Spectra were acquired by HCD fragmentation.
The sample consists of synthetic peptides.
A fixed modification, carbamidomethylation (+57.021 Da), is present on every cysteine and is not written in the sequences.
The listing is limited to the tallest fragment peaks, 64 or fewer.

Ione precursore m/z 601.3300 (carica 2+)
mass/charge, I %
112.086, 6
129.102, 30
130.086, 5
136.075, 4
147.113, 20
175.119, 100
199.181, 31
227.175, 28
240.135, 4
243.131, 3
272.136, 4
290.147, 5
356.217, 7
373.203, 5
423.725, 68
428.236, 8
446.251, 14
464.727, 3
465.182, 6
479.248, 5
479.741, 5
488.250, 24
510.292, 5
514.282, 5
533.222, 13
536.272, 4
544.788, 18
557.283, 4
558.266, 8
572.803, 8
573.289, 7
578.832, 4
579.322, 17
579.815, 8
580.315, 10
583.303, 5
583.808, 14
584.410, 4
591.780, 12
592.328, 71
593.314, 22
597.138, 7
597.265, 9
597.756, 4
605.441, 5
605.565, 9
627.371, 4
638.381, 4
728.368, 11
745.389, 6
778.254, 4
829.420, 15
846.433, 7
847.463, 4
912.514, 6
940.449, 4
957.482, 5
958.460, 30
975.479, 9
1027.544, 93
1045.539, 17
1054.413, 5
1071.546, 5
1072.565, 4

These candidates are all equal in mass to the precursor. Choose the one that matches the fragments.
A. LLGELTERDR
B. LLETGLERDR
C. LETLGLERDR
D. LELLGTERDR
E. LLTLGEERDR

B, LLETGLERDR. The b and y ions that match come to 11 for A, 16 for B, 11 for C, 12 for D and 11 for E.

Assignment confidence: 0.99
Fragment annotation: 175.119 is y1+ | 290.147 is y2+ | 446.251 is y3+ | 745.389 is y6+ | 373.203 is y6++ | 846.433 is y7+ | 423.725 is y7++ | 975.479 is y8+ | 488.250 is y8++ | 544.788 is y9++ | 227.175 is b2+ | 356.217 is b3+ | 514.282 is b5+ | 627.371 is b6+ | 912.514 is b8+ | 1027.544 is b9+ | 272.136 is y2-H2O+ | 428.236 is y3-H2O+ | 557.283 is y4-H2O+ | 558.266 is y4-NH3+ | 728.368 is y6-NH3+ | 829.420 is y7-NH3+ | 957.482 is y8-H2O+ | 958.460 is y8-NH3+ | 479.248 is y8-H2O++ | 479.741 is y8-NH3++ | 1071.546 is y9-NH3+ | 536.272 is y9-NH3++ | 199.181 is a2+ | 592.328 is prec-H2O++ | 243.131 is int LE | 112.086 is Imm-R-NH3